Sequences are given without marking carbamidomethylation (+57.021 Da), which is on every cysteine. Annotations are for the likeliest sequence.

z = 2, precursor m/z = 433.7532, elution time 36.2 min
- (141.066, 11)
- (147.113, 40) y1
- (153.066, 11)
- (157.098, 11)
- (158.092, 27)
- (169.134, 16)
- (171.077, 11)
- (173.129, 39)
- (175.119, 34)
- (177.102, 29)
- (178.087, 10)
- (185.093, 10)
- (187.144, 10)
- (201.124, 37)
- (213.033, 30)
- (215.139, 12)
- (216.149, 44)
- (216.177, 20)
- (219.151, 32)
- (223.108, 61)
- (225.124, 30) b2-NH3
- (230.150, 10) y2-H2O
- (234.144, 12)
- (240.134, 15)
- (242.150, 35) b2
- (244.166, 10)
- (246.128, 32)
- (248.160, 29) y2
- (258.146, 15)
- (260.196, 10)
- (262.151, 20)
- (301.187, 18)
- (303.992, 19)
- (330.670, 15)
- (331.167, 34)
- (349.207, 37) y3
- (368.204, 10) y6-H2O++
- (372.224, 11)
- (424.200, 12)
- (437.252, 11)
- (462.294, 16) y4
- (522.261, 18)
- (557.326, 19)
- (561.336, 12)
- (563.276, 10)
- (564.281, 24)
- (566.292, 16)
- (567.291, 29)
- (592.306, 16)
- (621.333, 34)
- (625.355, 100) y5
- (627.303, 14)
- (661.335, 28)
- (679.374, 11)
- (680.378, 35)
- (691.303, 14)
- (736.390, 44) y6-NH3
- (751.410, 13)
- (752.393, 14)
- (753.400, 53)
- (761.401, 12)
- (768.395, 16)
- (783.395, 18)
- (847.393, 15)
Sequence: LQYLTTK
How sure: firm, 99%
Formula: C40H67N9O12; Calculated monoisotopic mass: 865.4909 Da; Error: +1.1 ppm; Matched intensity: 24%; Cleavages seen: 5 of 6; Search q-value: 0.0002; Protein's organism: Bos taurus; Measured neutral mass: 865.492 Da; Stretches of unproven order: L1-Q2

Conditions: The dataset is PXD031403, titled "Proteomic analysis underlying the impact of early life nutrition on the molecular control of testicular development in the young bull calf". Sample from Bos taurus. The sample: material: testes parenchyma. The sample was digested using trypsin. The mass spectrometer used was Q Exactive, with HCD as the fragmentation method.